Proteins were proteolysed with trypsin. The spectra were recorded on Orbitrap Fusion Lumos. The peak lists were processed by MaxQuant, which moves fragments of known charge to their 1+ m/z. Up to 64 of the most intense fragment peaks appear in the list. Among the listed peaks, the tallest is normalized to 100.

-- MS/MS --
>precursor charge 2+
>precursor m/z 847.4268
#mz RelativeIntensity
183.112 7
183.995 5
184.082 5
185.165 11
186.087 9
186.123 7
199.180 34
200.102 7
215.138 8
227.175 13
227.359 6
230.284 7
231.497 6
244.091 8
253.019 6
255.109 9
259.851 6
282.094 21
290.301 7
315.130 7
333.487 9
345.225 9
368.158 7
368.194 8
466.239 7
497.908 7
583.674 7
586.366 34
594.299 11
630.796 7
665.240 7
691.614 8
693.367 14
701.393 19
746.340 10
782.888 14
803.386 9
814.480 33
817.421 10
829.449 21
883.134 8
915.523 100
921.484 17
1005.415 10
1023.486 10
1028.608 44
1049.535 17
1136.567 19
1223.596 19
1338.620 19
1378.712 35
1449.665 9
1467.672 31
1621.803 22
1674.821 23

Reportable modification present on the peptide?
No, none to report.

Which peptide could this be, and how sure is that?
IIEDSSQDLVQQYR - secure

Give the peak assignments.
y3+ 466.239
y4+ 594.299
y5+ 693.367
y7+ 921.484
y8+ 1049.535
y9+ 1136.567
y10+ 1223.596
y11+ 1338.620
y12+ 1467.672
b2+ 227.175
y12-H2O+ 1449.665
a2+ 199.180

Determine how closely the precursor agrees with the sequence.
Computed m/z 847.4232, giving +4.2 ppm error.